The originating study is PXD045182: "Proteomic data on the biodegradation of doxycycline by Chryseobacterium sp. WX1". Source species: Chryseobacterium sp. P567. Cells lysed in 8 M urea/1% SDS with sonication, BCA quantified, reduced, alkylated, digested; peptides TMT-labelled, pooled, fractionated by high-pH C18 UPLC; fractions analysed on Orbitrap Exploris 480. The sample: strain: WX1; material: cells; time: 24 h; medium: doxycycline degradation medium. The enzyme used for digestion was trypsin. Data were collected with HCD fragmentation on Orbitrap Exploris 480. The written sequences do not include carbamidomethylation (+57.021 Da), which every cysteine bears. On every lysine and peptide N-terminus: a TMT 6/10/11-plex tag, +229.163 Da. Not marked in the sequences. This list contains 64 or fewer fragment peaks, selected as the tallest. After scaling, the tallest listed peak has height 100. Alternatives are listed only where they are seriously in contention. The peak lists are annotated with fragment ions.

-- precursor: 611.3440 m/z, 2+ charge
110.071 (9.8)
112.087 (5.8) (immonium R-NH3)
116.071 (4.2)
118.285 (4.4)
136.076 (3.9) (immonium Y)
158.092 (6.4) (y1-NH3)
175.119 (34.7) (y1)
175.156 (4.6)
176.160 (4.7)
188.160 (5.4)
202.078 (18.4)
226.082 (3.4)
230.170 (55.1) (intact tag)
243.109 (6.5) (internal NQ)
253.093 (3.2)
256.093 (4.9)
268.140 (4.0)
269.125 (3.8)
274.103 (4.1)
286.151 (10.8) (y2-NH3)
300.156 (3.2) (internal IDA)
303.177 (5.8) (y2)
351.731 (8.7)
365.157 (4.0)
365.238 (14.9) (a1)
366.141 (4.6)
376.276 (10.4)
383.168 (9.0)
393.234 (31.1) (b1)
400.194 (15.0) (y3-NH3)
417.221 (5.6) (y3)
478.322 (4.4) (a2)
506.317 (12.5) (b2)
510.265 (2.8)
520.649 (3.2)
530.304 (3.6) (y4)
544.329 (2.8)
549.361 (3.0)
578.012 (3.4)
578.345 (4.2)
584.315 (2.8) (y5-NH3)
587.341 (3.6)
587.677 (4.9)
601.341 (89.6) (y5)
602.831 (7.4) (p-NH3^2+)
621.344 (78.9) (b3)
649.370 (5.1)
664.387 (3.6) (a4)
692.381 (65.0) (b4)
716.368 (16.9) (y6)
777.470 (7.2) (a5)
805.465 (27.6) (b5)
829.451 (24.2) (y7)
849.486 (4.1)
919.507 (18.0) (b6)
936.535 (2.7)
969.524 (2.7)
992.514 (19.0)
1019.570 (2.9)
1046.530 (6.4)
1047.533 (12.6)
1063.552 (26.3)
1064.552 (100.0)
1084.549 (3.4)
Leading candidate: YIDAINQR [0.99]
Mods: only the fixed ones | Chemical formula: C51[13C]4H89N14[15N]O16 | Mass error: +1.5 ppm | Share of listed intensity explained: 63% | Cleavages seen: 7 of 7 | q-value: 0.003 | Measured neutral mass: 1220.673 Da | Residues whose order the peaks leave open: none